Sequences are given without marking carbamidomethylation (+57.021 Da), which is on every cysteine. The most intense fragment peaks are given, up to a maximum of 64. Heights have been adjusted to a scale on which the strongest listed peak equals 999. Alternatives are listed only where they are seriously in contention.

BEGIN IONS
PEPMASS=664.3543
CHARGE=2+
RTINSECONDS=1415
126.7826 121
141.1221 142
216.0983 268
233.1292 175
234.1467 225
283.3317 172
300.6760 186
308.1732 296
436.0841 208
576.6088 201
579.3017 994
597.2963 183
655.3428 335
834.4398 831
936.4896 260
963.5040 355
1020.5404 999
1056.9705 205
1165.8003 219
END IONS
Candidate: VAHGPTQ(+0.98)AFLASK
Posterior probability: 75%
Alternative assignments: none of these (25%)
Observed mass: 1326.694 Da
Interpreted peaks: 1020.5404 [y10+], 579.3017 [y11++], 963.5040 [y9+], 655.3428 [precursor-H2O++], 308.1732 [b3+], 234.1467 [y2+]

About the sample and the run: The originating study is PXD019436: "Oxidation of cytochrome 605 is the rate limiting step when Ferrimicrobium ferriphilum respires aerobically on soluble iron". Origin (species): Ferrimicrobium acidiphilum DSM 19497. The sample: strain: DSM 19497; material: cells. Proteolytic enzyme: trypsin. Fragment spectra were generated by HCD and measured on Orbitrap Fusion.